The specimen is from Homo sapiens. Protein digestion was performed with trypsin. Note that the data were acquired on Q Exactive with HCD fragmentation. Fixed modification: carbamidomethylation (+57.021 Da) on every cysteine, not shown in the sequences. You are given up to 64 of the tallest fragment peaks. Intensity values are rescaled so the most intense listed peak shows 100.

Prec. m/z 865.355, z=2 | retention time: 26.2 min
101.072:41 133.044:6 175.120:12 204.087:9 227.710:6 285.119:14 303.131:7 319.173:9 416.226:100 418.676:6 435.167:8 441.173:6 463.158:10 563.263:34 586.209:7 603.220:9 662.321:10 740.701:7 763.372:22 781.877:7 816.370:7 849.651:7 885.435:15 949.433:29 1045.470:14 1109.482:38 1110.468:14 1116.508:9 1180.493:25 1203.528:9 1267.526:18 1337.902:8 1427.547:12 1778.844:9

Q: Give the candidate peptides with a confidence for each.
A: SSQCSACGETVM[Oxidation]PGSR (prob. 99%)

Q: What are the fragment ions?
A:
416.226,y4
101.072,Imm-Q
1109.482,y10
563.263,y5
949.433,y9
1180.493,y11
763.372,y7
1267.526,y12
885.435,y9-64
1045.470,y10-64
285.119,b3-18
1427.547,y13
175.120,y1
662.321,y6
463.158,b4
1203.528,y12-64
1116.508,y11-64
603.220,b6-18
319.173,y3
435.167,a4
303.131,b3
133.044,Imm-C(cam)

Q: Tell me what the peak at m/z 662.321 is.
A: The ion y6 accounts for m/z 662.321: the last 6 residues (VMPGSR), charge 1+.

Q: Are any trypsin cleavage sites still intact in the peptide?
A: There are none.